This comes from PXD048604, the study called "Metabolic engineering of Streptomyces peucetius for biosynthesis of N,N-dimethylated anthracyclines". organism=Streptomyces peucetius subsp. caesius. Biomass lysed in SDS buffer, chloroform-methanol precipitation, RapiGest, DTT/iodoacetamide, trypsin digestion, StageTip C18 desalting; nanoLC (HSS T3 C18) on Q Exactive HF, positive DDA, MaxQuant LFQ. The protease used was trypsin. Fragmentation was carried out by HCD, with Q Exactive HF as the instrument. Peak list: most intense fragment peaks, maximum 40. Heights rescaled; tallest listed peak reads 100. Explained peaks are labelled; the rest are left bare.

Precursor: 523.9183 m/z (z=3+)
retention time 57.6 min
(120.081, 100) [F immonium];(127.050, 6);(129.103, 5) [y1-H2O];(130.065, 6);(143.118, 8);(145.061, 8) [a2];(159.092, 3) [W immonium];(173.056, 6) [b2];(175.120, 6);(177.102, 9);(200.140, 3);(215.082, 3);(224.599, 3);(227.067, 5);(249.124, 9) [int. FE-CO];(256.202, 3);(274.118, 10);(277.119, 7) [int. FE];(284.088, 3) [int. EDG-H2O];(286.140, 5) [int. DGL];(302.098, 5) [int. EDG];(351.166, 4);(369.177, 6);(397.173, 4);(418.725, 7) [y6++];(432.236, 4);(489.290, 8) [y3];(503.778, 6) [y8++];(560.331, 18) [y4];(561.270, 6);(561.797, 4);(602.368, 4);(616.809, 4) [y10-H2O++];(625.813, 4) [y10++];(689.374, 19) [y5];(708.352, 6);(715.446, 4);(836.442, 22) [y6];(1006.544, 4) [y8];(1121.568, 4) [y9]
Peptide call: DGFEDGLFEAWRK [0.99]
Modified residues: none
Chemical formula: C72H100N18O22
Theoretical neutral mass: 1568.7260 Da
Precursor error: +4.5 ppm
Share of listed intensity explained: 71%
Backbone bonds with an ion: 8 of 12
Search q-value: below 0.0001
Protein: 3-isopropylmalate dehydratase small subunit (leuD, A0ABY6IFC1)
Position in protein: 36-48
Species: Streptomyces peucetius
Neutral mass: 1568.733 Da